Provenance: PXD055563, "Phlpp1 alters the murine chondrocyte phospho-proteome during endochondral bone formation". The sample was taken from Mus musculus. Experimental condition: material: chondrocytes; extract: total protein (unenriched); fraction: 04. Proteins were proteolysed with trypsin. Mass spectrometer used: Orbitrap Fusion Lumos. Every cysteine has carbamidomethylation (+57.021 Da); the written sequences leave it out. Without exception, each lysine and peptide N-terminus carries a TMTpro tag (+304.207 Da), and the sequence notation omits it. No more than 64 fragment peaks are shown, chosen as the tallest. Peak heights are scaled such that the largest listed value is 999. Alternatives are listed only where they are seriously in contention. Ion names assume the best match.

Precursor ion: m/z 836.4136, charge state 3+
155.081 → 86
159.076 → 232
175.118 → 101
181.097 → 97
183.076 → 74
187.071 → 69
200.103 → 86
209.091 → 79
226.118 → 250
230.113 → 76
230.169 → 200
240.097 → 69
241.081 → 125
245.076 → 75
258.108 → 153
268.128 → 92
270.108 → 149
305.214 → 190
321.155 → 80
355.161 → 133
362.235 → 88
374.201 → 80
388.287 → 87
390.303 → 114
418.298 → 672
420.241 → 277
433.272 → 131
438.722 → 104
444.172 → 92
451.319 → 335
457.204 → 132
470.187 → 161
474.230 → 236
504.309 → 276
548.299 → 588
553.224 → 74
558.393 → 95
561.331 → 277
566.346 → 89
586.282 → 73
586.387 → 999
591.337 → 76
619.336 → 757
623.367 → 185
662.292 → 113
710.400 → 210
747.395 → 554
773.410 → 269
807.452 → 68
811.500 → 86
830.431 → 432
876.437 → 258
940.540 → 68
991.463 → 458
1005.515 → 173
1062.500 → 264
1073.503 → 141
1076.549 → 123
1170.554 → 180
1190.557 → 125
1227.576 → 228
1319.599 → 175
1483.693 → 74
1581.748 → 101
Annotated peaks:
175.118: y1
181.097: y3^2
474.230: y4
662.292: y6
1073.503: y10
1170.554: y11
1227.576: y12
1483.693: y15
362.235: b1
433.272: b2
504.309: b3
561.331: b4
773.410: b6
830.431: b7
457.204: y4-NH3
200.103: int. AAG
226.118: int. AGP
268.128: int. GPP(+15.99)
270.108: int. GPD
305.214: whole tag
Best candidate: GAAGPDGPPGAQGPP(+15.99)GLQGMP(+15.99)GER (0.70)
Measured neutral mass: 2506.219 Da